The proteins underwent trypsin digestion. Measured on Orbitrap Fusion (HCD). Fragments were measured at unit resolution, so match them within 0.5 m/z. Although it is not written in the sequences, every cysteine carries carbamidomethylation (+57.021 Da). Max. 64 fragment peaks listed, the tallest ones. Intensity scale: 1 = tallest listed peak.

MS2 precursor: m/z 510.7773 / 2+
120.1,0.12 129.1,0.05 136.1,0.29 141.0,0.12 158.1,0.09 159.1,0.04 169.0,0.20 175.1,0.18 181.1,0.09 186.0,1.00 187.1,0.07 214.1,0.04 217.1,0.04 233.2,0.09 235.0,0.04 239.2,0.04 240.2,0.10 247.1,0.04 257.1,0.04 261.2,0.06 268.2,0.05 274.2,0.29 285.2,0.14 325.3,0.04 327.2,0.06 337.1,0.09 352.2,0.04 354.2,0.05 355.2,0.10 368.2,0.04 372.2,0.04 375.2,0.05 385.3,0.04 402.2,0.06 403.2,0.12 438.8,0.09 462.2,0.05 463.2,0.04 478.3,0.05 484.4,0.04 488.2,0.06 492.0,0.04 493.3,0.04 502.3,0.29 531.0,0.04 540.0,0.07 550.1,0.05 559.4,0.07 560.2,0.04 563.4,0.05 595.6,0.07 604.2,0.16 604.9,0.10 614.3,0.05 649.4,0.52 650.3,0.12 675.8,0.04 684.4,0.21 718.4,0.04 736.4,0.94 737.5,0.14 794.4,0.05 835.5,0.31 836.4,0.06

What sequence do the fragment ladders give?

The precursor is at m/z 510.7773, its charge is 2+, and its neutral mass is 1019.540 Da.

y series, C-terminal end first, starting from the mass of water plus a proton (19.018):
y1 175.1: +156.1 = R
y2 274.2: +99.1 = V
y3 403.2: +129.0 = E
y4 502.3: +99.1 = V
y5 649.4: +147.1 = F
y6 736.4: +87.0 = S
y7 835.5: +99.1 = V
Remaining mass between the last y ion and MH+: 185.0 = possibly A + N, or G + K/Q

b ladder, read from the N-terminal end, beginning with a proton (1.007):
b2 186.0: +185.0 = possibly A + N, or G + K/Q
b3 285.2: +99.2 = V
b4 372.2: +87.0 = S

Putting the steps together: [185.0 Da]VSFVEVR. This is not a full sequence.

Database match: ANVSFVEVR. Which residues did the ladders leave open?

185.0 Da is AN, whose residues add up to 185.080.
The peptide's calculated mass is 1019.540 Da.

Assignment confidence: 99%
Fragment assignments: imm. F (120.1); a2 or y1-17 (158.1); b2-17 (169.0); y1 (175.1); b2 (186.0); b3-17 (268.2); y2 (274.2); b3 (285.2); b4-18 (354.2); b4-17 (355.2); b4 (372.2); y3 (403.2); y4 (502.3); y5 (649.4); y5 13C (650.3); y6-18 (718.4); y6 (736.4); y6 13C (737.5); y7 (835.5); y7 13C (836.4)